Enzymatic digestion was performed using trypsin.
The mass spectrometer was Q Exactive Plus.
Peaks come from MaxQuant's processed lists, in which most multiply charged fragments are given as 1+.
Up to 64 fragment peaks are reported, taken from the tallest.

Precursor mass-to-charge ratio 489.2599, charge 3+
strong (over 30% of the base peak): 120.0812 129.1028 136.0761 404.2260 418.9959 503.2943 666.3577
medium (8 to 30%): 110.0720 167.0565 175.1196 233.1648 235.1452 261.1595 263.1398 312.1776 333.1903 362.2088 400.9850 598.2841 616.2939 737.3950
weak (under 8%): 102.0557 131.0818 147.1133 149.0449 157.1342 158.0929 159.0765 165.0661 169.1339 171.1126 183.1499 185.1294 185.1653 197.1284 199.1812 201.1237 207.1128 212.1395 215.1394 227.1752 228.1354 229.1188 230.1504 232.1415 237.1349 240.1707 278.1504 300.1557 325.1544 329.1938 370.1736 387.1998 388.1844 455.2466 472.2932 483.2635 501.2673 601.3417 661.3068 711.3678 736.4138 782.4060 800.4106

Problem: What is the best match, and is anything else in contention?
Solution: {"TGSAALDLAYVATGR": "very strong, 99%"}

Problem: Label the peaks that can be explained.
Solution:
- 131.0818: a(2)
- 136.0761: imm Y
- 157.1342: int AL-28
- 158.0929: y(1)-17
- 159.0765: b(2)
- 171.1126: int VA
- 175.1196: y(1)
- 185.1294: int AL
- 201.1237: int LD-28
- 229.1188: int LD
- 232.1415: y(2)
- 235.1452: int YV-28
- 263.1398: int YV
- 300.1557: int ALD
- 333.1903: y(3)
- 370.1736: b(5)-18
- 387.1998: y(4)-17
- 388.1844: b(5)
- 404.2260: y(4)
- 501.2673: b(6)
- 503.2943: y(5)
- 598.2841: b(7)-18
- 616.2939: b(7)
- 666.3577: y(6)
- 711.3678: b(8)-18
- 737.3950: y(7)
- 782.4060: b(9)-18
- 800.4106: b(9)

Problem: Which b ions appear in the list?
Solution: b2, b5, b6, b7 and b9.